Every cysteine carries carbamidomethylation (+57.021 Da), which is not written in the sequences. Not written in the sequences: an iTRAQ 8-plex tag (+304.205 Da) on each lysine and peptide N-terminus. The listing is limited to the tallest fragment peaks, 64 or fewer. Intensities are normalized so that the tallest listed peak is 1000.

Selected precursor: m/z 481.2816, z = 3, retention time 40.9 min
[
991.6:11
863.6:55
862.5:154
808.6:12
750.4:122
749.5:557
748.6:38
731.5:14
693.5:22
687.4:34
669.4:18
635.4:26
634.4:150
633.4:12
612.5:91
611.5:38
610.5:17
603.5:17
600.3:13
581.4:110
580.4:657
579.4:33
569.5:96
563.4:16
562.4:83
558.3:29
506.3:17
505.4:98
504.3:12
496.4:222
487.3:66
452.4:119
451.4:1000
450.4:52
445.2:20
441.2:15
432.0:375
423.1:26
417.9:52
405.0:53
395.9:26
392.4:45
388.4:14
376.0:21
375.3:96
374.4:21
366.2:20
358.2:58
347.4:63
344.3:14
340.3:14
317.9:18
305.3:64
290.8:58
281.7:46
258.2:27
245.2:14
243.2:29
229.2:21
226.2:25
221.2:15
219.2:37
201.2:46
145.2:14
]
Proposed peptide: SLEDLEK, toss-up; SIEDIEK, toss-up
Measured neutral mass: 1440.823 Da
Marked peaks (first sequence):
[
991.6:11 (?)
863.6:55 (b5 isotope)
862.5:154 (b5)
808.6:12 (y4)
750.4:122 (b4 isotope)
749.5:557 (b4)
748.6:38 (?)
731.5:14 (?)
693.5:22 (y3)
687.4:34 (?)
669.4:18 (?)
635.4:26 (b3 isotope)
634.4:150 (b3)
633.4:12 (?)
612.5:91 (?)
611.5:38 (?)
610.5:17 (?)
603.5:17 (?)
600.3:13 (?)
581.4:110 (y2 isotope)
580.4:657 (y2)
579.4:33 (?)
569.5:96 (?)
563.4:16 (y2-H2O isotope)
562.4:83 (y2-H2O)
558.3:29 (?)
506.3:17 (b2 isotope)
505.4:98 (b2)
504.3:12 (?)
496.4:222 (b6^2+)
487.3:66 (?)
452.4:119 (y1 isotope)
451.4:1000 (y1)
450.4:52 (?)
445.2:20 (?)
441.2:15 (?)
432.0:375 (b5^2+)
423.1:26 (?)
417.9:52 (?)
405.0:53 (y4^2+)
395.9:26 (y4-H2O^2+)
392.4:45 (b1)
388.4:14 (?)
376.0:21 (?)
375.3:96 (b4^2+)
374.4:21 (?)
366.2:20 (b4-H2O^2+)
358.2:58 (?)
347.4:63 (y3^2+)
344.3:14 (?)
340.3:14 (?)
317.9:18 (?)
305.3:64 (?)
290.8:58 (y2^2+)
281.7:46 (?)
258.2:27 (?)
245.2:14 (?)
243.2:29 (?)
229.2:21 (?)
226.2:25 (y1^2+)
221.2:15 (?)
219.2:37 (?)
201.2:46 (?)
145.2:14 (?)
]

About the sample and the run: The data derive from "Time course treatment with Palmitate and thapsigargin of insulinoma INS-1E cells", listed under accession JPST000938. Source species: Rattus rattus. Sample details: material: INS-1E insulinoma cells; strain: INS-1E. The peptides result from digestion with trypsin. The mass spectrometer used was LTQ Orbitrap Velos, with CID as the fragmentation method. MS2 resolution: low (0.5 m/z tolerance).